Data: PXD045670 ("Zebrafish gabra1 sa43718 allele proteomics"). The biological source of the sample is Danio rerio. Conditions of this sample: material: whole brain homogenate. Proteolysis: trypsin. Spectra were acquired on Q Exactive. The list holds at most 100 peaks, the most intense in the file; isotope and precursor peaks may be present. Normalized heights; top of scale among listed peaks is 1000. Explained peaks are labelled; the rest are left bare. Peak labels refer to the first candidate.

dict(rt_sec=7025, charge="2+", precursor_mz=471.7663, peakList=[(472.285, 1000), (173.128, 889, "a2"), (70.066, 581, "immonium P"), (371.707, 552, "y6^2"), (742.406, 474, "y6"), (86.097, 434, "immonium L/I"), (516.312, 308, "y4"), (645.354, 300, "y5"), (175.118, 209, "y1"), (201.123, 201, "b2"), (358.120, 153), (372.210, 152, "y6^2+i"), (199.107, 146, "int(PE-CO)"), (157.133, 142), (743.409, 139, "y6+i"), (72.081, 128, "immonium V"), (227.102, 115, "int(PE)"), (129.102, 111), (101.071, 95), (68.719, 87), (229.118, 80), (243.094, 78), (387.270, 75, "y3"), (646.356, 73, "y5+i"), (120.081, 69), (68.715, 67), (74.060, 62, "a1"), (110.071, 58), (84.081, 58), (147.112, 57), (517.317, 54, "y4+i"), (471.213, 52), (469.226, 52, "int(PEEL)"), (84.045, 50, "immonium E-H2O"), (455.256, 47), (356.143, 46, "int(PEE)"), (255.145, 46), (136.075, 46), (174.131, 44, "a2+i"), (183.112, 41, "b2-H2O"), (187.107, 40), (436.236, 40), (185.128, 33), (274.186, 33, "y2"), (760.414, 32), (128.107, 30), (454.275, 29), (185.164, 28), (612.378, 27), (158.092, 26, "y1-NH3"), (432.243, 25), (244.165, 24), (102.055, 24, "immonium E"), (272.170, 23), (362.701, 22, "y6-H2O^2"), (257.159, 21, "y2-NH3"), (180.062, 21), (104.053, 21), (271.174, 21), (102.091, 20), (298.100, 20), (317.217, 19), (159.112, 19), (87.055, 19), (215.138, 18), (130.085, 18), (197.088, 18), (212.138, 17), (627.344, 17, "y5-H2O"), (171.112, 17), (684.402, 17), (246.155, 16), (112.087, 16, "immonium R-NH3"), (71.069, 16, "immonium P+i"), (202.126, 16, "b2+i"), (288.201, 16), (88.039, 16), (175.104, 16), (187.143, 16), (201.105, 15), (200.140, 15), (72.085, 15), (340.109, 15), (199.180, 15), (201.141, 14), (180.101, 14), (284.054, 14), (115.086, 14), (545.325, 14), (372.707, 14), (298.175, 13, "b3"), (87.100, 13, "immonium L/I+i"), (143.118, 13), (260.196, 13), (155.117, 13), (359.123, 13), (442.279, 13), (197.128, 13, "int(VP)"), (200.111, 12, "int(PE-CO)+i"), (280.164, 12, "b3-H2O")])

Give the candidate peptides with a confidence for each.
{"TVPEELVR": "99%"}

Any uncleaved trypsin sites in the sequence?
Count: 0.

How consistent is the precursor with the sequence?
The calculated m/z comes out at 471.7664, for an error of -0.2 ppm.

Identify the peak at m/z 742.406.
It is y6 at m/z 742.406: the last 6 residues (PEELVR), charge 1+.